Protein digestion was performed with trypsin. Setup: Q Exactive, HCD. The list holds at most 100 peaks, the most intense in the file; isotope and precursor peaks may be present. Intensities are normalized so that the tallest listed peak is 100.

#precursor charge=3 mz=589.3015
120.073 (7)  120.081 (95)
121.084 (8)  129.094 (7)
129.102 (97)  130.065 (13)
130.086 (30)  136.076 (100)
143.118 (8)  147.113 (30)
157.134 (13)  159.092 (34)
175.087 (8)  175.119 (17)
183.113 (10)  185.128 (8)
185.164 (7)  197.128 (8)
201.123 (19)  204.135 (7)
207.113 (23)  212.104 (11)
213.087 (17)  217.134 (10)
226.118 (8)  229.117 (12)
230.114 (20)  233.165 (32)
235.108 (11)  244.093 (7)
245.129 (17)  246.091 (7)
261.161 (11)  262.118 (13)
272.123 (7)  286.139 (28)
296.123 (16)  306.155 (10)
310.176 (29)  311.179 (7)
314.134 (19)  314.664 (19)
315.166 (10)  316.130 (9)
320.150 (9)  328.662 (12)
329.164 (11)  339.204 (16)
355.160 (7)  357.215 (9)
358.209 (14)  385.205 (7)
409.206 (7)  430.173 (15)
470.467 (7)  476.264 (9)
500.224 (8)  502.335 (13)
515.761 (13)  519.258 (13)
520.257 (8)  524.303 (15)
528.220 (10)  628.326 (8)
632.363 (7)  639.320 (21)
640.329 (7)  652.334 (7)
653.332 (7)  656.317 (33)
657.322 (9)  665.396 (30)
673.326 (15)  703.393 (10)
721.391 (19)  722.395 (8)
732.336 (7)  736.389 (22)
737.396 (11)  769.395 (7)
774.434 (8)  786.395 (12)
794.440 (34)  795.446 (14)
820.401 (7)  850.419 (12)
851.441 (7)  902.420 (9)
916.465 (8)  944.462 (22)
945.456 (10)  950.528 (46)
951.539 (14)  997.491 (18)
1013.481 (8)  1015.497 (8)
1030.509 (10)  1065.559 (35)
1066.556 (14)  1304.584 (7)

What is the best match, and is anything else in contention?
1) KGGEFHLFNPDTIYK (confident)

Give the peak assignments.
120.081 → imm F
121.084 → imm F iso1
129.102 → y1-H2O
130.086 → y1-NH3
136.076 → imm Y
147.113 → y1
226.118 → b3-NH3
244.093 → internal-GGE
296.123 → internal-PDT-H2O
310.176 → y2
311.179 → y2 iso1
314.134 → internal-PDT
320.150 → b6-NH3^2
328.662 → b6^2
355.160 → b4-NH3
385.205 → b7^2
515.761 → b9^2
519.258 → b5
520.257 → b5 iso1
524.303 → y4
628.326 → a6
656.317 → b6
657.322 → b6 iso1
736.389 → y6
737.396 → y6 iso1
769.395 → b7
850.419 → y7
916.465 → b8
997.491 → y8
1013.481 → b9-NH3
1030.509 → b9
Apparently also in the isolation window: IDGVEYTILR, charge 2, m/z 589.82; its peaks: y1 175.119, b2 229.117, b3 286.139, y4 502.335, y5 665.396, y6 794.440, y8 950.528, y9 1065.559